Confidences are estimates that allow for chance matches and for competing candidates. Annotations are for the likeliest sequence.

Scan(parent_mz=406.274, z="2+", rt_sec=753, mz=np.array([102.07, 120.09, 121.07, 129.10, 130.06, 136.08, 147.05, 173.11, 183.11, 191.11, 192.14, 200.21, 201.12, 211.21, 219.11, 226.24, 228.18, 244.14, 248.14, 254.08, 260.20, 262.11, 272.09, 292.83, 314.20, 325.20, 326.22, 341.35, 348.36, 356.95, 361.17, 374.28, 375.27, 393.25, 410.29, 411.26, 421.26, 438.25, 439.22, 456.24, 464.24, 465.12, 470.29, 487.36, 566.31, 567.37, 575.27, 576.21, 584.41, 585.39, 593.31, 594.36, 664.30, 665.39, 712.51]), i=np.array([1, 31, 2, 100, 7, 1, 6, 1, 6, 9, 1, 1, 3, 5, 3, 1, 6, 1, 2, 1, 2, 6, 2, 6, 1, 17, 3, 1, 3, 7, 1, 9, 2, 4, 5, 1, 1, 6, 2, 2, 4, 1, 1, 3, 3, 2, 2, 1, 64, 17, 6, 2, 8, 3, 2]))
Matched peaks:
y1 +K: 147.05
y3 +NL: 374.28
y4 +L: 487.36
y5 +P: 584.41
y5^2: 292.83
b2 +VK: 228.18
b3 +P: 325.20
b4 +L: 438.25
y1-H2O: 129.10
b2-NH3: 211.21
a4: 410.29
y3 iso1: 375.27
b4 iso1: 439.22
y5 iso1: 585.39
Best candidate: VKPLNLK, near certain, 99%
Explained intensity: 63%
Backbone bonds with an ion: 4 of 6
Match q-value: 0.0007
Taxon: Ruminiclostridium cellulolyticum
Neutral mass: 810.533 Da

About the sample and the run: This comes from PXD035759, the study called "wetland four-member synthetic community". A four-species synthetic wetland community (cellulolytic fermenter, sulfate reducer, hydrogenotrophic and acetoclastic methanogens) was grown on cellulose for 7 days, with or without daily sulfate addition, to study cross-feeding and the response to sulfate intrusion. Recorded for this sample: organism: Ruminiclostridium cellulolyticum + Desulfovibrio vulgaris + Methanospirillum hungatei + Methanosaeta concilii; strain: H10 + Hildenborough + JF-1 + GP6; material: cells (quad-culture cell pellet); medium: modified VM medium with 10 g/L cellulose. The protein sample was treated with trypsin for digestion. Acquired on LTQ Orbitrap Elite with HCD. MS2 resolution: low (0.5 m/z tolerance).